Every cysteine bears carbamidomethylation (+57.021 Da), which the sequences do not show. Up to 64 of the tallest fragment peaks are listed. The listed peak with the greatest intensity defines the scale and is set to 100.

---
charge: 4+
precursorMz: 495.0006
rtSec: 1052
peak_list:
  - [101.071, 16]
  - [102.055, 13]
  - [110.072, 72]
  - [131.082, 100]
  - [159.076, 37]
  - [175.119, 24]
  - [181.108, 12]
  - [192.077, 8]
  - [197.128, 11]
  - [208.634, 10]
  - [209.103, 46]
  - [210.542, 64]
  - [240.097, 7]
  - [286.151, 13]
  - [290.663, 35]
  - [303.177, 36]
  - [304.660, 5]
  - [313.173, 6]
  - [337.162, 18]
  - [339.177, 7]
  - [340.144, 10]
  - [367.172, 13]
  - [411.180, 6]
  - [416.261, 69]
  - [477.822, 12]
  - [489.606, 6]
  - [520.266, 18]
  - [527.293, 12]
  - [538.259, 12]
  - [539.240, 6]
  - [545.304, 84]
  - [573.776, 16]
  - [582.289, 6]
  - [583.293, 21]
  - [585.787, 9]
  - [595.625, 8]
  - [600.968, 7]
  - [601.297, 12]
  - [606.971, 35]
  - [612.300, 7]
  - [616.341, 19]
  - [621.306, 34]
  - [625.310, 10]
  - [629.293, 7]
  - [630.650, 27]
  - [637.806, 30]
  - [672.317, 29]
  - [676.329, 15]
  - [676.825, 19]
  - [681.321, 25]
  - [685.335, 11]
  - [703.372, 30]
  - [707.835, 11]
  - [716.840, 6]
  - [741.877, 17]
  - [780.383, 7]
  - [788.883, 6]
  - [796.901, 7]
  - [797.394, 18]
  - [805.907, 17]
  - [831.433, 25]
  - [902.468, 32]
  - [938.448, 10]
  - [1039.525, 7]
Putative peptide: SAAHQLQAMHAQSAELQR, confident, 99%
Formula: C81H133N29O27S | Calculated mass: 1975.9646 Da | Intensity explained: 84% | Bond coverage: 17 of 17 | Neutral mass: 1975.973 Da
What each peak is: {"101.07": "immonium Q", "102.06": "immonium E", "110.07": "immonium H", "131.08": "a2+", "159.08": "b2+", "175.12": "y1+", "181.11": "AH-CO internal", "208.63": "y3++", "209.10": "AH internal", "286.15": "y2-NH3+", "303.18": "y2+", "304.66": "b6++", "337.16": "AHQ internal", "339.18": "a4+", "340.14": "AMH internal", "367.17": "b4+", "411.18": "AMHA internal", "416.26": "y3+", "520.27": "y9++", "527.29": "y4-H2O+", "538.26": "b10++", "545.30": "y4+", "573.78": "b11++", "583.29": "y15+++", "585.79": "y10++", "606.97": "y16+++", "612.30": "y11-H2O++", "616.34": "y5+", "621.31": "y11++", "629.29": "b12-NH3++", "630.65": "y17+++", "637.81": "b12++", "672.32": "b13-H2O++", "676.33": "y12-H2O++", "676.83": "y12-NH3++", "681.32": "b13++", "685.34": "y12++", "703.37": "y6+", "707.84": "b14-H2O++", "716.84": "b14++", "741.88": "y13++", "796.90": "y14-H2O++", "797.39": "y14-NH3++", "805.91": "y14++", "831.43": "y7+", "902.47": "y8+", "938.45": "b9+", "1039.53": "y9+"}

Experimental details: This sample is of Homo sapiens origin. The study maps SUMOylation sites across the human proteome with a K0-SUMO enrichment strategy and examines co-modification with phosphorylation. U2OS cells were analysed in four replicates under control conditions and, as indicated by the CI label, after inhibition of cyclin-dependent kinases. Each sample was measured unfractionated and as seven fractions. Conditions of this sample: strain: U2OS; material: cells; extract: SUMO-modified peptides enriched; method: Q Exactive HF, fractionated; fraction: fraction 5. Ions fragmented via HCD.